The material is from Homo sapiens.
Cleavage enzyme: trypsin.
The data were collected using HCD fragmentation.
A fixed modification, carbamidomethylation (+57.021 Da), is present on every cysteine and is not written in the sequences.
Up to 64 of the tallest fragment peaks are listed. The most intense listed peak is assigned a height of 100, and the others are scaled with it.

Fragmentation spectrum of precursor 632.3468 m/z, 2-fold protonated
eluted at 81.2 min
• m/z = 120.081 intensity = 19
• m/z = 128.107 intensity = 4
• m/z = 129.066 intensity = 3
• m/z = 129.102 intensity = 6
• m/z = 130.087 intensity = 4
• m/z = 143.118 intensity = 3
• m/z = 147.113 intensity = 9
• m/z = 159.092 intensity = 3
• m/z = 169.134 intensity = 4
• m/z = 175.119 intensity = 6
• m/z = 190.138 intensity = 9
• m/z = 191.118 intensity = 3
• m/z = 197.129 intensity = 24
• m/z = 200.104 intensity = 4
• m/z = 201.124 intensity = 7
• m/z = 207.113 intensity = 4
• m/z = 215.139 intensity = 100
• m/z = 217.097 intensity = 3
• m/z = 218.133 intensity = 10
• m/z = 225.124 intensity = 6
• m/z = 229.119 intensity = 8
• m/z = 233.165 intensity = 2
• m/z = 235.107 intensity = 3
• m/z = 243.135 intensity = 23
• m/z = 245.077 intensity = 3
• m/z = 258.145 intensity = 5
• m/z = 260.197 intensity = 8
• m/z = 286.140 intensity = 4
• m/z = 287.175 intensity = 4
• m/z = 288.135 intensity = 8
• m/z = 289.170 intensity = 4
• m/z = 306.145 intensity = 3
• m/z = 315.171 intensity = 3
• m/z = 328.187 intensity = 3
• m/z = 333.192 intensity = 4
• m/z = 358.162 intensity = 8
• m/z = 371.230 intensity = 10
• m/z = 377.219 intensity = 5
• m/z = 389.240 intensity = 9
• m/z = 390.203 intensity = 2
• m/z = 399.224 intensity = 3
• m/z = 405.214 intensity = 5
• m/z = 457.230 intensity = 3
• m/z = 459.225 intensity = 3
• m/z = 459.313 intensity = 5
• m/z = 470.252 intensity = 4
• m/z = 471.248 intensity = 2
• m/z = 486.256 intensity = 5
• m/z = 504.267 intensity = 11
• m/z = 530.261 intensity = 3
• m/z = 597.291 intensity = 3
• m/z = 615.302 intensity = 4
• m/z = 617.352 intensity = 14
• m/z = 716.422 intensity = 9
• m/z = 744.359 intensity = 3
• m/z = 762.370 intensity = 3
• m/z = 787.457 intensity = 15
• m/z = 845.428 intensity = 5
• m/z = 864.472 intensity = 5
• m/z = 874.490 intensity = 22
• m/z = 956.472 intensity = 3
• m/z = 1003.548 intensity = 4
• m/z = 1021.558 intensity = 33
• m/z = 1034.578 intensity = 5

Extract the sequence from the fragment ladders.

For precursor m/z 632.3468 and charge 2+: neutral mass 1262.679 Da.

Start at 19.018 (water plus a proton) and follow the y series from the C-terminus:
y1 147.113: +128.095 = K
y2 260.197: +113.084 = L/I
y3 389.240: +129.043 = E
y4 504.267: +115.027 = D
y5 617.352: +113.085 = L/I
y6 716.422: +99.070 = V
y7 787.457: +71.035 = A
y8 874.490: +87.033 = S
y9 1021.558: +147.068 = F
From: last y ion; to: whole peptide (MH+); difference: 242.13 = a gap that fits E + L/I, or K + N (order open)

Start at 1.007 (a proton) and follow the b series from the N-terminus:
b2 243.135: +242.128 = a gap that fits E + L/I, or K + N (order open)
b3 390.203: +147.068 = F

That gives <242.128>FSAVLDELK; these steps do not settle the rest. Read L as L or I.

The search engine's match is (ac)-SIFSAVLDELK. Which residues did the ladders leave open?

Gap 242.128 -> (ac)-SI (242.127)
Its calculated mass is 1262.676 Da, and the precursor gives 1262.679.

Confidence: almost certain, 99%
Fragment ions:
  120.08 Imm-F
  129.10 y1-18
  130.09 y1-17
  147.11 y1
  201.12 internal LD-28
  207.11 internal FS-28
  215.14 a2
  217.10 internal FS-18
  225.12 b2-18
  229.12 internal LD
  235.11 internal FS
  243.14 b2
  245.08 internal DE
  258.15 internal SAV
  260.20 y2
  288.14 internal FSA-18
  306.15 internal FSA
  328.19 internal VLD
  358.16 internal LDE
  371.23 y3-18
  389.24 y3
  390.20 b3
  399.22 internal AVLD
  405.21 internal FSAV
  457.23 internal VLDE
  459.23 b4-18
  471.25 internal LDEL
  486.26 y4-18
  504.27 y4
  530.26 b5-18
  617.35 y5
  716.42 y6
  787.46 y7
  874.49 y8
  1003.55 y9-18
  1021.56 y9